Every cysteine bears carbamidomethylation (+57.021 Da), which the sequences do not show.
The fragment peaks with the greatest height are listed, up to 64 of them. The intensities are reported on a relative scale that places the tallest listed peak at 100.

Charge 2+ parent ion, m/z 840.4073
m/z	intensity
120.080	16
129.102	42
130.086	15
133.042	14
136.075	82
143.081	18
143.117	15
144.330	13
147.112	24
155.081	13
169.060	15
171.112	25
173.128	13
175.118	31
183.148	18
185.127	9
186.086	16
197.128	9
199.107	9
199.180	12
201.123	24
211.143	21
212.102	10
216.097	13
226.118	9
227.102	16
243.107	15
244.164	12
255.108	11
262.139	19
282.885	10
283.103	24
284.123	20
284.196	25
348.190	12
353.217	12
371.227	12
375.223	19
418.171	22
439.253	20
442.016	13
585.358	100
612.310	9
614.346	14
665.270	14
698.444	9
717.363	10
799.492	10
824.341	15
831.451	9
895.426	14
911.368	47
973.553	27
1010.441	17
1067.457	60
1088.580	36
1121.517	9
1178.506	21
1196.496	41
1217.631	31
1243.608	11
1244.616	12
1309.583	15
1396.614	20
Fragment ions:
mz,ion
147.11,y1
262.14,y2
375.22,y3
585.36,y5
698.44,y6
799.49,y7
973.55,y9
1088.58,y10
1217.63,y11
186.09,b2
243.11,b3
129.10,y1-H2O
130.09,y1-NH3
169.06,b2-NH3
283.10,b4-NH3
439.25,int. PLID
136.08,immonium Y
Matches:
1. ANGGYEDSSTLPLIDK: high, 99%
Modified residues: none
Molecular formula: C72H114N18O28
Calculated monoisotopic mass: 1678.8050 Da
Precursor error: -2.9 ppm
Share of listed intensity explained: 39%
Bonds covered: 11 of 15
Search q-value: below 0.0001
Protein: Catenin delta 1 (CTNND1, A0A671YTA6)
Neutral mass: 1678.800 Da
Residues whose order the peaks leave open: A1-N2, G4-Y5, P12-L13

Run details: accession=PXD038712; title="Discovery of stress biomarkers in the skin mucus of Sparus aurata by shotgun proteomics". Source organism: Sparus aurata. Sample details: material: skin mucus; treatment: hypoxia. Enzyme used for proteolysis: trypsin. The instrument in this experiment was Q Exactive.